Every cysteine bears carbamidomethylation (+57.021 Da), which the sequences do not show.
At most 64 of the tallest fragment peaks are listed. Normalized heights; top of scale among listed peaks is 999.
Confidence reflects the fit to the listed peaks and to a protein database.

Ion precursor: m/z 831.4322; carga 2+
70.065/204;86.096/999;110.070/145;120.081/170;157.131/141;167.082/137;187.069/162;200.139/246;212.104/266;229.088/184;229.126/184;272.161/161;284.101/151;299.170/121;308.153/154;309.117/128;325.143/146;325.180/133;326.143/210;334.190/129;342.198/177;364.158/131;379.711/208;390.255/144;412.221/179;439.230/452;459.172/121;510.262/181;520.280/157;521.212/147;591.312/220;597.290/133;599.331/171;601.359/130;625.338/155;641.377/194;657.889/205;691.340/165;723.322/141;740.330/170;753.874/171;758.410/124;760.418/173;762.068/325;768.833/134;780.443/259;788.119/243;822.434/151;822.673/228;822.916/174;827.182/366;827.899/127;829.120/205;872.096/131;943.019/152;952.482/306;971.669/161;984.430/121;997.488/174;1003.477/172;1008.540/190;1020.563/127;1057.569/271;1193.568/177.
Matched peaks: 70.065 (imm(P)), 86.096 (imm(L/I)), 120.081 (imm(F)), 200.139 (y2-H2O), 212.104 (b2), 272.161 (LAS internal), 299.170 (NLA internal), 309.117 (b3-NH3), 326.143 (b3), 439.230 (b4), 510.262 (b5), 591.312 (y5), 597.290 (b6), 822.434 (p-H2O^2), 822.916 (p-NH3^2), 952.482 (y8)
Candidate: NPNLASLFVDPEFAK
Certainty: 0.99
Next best: n/a
Mods: none | Chemical formula: C77H116N18O23 | Order taken from the database: N1-P2, F8-D10, P11-K15

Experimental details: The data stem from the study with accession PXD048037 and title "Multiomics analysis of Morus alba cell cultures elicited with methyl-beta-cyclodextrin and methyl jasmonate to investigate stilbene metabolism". organism=Morus alba. Sample conditions: material: suspension culture cells; extract: total protein, phenol extraction, tryptic digest. Proteins were digested with trypsin. MS/MS on 6550 iFunnel Q-TOF LC/MS, fragmentation by CID.